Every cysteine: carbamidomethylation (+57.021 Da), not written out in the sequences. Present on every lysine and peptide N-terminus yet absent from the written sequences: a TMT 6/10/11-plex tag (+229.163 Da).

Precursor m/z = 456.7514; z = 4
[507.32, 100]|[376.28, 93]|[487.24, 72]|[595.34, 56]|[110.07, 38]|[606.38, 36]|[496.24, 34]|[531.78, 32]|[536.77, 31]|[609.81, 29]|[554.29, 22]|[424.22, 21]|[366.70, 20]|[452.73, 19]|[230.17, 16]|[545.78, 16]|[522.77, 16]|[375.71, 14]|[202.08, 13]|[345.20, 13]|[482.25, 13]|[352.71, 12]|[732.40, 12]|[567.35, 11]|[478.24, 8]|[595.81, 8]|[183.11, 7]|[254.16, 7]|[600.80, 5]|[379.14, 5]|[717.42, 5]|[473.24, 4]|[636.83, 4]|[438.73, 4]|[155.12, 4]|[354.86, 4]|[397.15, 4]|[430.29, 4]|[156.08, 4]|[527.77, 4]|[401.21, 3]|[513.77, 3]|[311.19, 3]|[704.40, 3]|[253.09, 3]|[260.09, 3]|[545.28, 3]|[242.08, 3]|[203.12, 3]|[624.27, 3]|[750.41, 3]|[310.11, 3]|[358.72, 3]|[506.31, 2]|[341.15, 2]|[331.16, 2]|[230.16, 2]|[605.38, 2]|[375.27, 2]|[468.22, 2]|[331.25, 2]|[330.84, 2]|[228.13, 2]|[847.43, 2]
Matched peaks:
- 376.28: y1
- 507.32: y2
- 254.16: y2^2+
- 606.38: y3
- 345.20: b1
- 595.34: b3
- 732.40: b4
- 366.70: b4^2+
- 847.43: b5
- 424.22: b5^2+
- 452.73: b6^2+
- 496.24: b7^2+
- 331.16: b7^3+
- 545.78: b8^2+
- 609.81: b9^2+
- 717.42: y4-NH3
- 487.24: b7-H2O^2+
- 536.77: b8-H2O^2+
- 600.80: b9-H2O^2+
- 430.29: a2
- 567.35: a3
- 704.40: a4
- 228.13: internal VQ
- 242.08: internal N(deam)GS-H2O
- 253.09: internal HN(deam)
- 260.09: internal N(deam)GS
- 310.11: internal HN(deam)G
- 397.15: internal HN(deam)GS
- 110.07: imm H
- 230.17: intact tag
Peptide matches:
1) DLHHN(deam)GSVQVMK: very strong
Chemical formula: C73[13C]8H132N20[15N]2O23S; Theoretical neutral mass: 1822.9765 Da; Precursor mass error: -0.0 ppm; Share of listed intensity explained: 75%; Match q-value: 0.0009; Order not fixed by the main ion series: L2-H3

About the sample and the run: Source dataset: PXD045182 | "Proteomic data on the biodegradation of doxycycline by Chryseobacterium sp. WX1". The origin of the sample is Chryseobacterium sp. P567. Sample conditions: strain: WX1; material: cells; time: 24 h; medium: doxycycline degradation medium. The peptides result from digestion with trypsin. The peptide ions were fragmented by HCD; the mass spectrometer was Orbitrap Exploris 480.